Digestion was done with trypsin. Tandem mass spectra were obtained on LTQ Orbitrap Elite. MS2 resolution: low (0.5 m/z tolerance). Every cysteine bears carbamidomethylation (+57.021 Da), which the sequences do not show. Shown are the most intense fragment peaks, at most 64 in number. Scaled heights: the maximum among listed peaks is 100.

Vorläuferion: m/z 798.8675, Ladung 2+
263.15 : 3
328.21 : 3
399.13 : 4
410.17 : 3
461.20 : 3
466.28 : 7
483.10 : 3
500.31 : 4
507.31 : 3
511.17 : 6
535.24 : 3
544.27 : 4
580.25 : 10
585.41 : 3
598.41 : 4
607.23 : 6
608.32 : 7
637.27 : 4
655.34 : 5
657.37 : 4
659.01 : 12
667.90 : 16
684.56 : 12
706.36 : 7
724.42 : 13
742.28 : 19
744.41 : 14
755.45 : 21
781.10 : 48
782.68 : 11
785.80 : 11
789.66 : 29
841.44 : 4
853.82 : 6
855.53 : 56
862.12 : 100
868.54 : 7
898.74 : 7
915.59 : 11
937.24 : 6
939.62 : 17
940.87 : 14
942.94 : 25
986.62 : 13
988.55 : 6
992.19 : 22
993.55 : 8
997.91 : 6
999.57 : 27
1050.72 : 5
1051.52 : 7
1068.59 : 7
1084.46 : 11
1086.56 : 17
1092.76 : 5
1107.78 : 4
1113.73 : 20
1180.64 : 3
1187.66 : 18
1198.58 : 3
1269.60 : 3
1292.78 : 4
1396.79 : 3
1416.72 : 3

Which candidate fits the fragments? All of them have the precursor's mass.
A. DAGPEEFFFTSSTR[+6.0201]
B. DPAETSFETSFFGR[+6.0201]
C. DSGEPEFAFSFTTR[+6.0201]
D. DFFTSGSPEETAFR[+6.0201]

D

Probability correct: 0.99
Peaks accounted for: 855.53 y7, 999.57 y9, 742.28 b7, 1187.66 y11, 1086.56 y10, 667.90 y12^2, 724.42 b7-H2O, 659.01 y12-H2O^2, 580.25 b5-H2O, 1068.59 y10-H2O, 511.17 b4, 655.34 b6, 637.27 b6-H2O, 598.41 b5, 585.41 y11-H2O^2, 328.21 y2, 1198.58 b11, 410.17 b3, 1269.60 b12, 263.15 b2, 1416.72 b13, 1180.64 b11-H2O